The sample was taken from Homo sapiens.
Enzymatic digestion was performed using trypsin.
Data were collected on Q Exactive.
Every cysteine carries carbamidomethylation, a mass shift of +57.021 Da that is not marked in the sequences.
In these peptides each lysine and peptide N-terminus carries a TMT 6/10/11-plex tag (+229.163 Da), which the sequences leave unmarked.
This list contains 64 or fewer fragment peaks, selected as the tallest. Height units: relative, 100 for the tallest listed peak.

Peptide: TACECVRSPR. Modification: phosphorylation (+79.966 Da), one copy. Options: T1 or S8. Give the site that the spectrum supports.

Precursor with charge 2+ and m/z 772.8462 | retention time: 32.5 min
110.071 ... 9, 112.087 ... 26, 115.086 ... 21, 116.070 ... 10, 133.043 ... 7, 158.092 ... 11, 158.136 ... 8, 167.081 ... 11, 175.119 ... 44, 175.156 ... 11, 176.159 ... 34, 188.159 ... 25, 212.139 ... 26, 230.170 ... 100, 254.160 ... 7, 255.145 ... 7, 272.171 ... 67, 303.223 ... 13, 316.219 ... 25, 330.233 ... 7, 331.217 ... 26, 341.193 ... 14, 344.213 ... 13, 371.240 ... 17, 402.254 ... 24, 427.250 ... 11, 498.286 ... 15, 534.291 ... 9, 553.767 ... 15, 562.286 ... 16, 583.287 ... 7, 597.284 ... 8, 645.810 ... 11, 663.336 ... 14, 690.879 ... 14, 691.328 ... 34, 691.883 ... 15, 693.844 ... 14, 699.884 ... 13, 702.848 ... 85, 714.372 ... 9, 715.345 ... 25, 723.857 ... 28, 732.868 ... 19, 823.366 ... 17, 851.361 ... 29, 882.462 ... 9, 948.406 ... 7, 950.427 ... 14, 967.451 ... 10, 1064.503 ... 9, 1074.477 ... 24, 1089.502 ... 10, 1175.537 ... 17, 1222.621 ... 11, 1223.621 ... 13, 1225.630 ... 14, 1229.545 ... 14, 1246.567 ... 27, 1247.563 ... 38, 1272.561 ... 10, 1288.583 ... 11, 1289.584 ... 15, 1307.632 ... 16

What is seen for b1 at 331.217, b4 at 691.328 and b5 at 851.361 fits S8 and does not fit T1. The peptide is TACECVRS(+79.97)PR; the site is S8.

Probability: 99%
Annotation: 112.09 imm. R-NH3, 133.04 imm. C(cam), 158.09 y1-NH3, 175.12 y1, 230.17 intact tag, 254.16 y2-H2O, 255.15 y2-NH3, 272.17 y2, 303.22 a1, 331.22 b1, 341.19 y3-H3PO4, 402.25 b2, 534.29 a3, 553.77 b7++, 562.29 b3, 663.34 a4, 691.33 b4, 723.86 p-H3PO4++, 823.37 a5, 851.36 b5, 950.43 b6, 1089.50 b7-NH3